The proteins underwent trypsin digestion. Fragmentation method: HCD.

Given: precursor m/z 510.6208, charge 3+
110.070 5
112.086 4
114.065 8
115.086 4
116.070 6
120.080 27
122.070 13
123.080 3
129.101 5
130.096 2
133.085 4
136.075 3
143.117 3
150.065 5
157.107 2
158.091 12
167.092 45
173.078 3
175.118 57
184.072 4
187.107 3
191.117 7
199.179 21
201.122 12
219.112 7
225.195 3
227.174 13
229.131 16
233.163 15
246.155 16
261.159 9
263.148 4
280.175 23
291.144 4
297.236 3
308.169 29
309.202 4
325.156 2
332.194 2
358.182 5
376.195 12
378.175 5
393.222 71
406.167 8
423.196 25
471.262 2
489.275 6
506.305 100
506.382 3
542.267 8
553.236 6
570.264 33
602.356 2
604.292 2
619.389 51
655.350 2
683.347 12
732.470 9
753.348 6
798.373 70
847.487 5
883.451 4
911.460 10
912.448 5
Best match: [Carbamidomethyl]-HLDFLDILLFAR
Confidence: possible
Could also be: H[Carbamidomethyl]LDFLDILLFAR, unlikely
The peaks do not settle the modification site.
Precursor neutral mass: 1528.841 Da
Ion assignments for the leading candidate: 110.070 imm H, 112.086 imm R-NH3, 120.080 imm F, 157.107 y_1-H2O, 158.091 y_1-NH3, 167.092 a_1, 175.118 y_1, 191.117 internal FA-CO, 199.179 internal IL-CO, 219.112 internal FA, 227.174 internal IL, 229.131 y_2-NH3, 233.163 internal FL-CO, 246.155 y_2, 261.159 internal FL, 280.175 a_2, 308.169 b_2, 332.194 internal LFA, 376.195 y_3-NH3, 393.222 y_3, 423.196 b_3, 489.275 y_4-NH3, 506.305 y_4, 542.267 a_4, 570.264 b_4, 602.356 y_5-NH3, 619.389 y_5, 655.350 a_5, 683.347 b_5, 732.470 y_6, 798.373 b_6, 911.460 b_7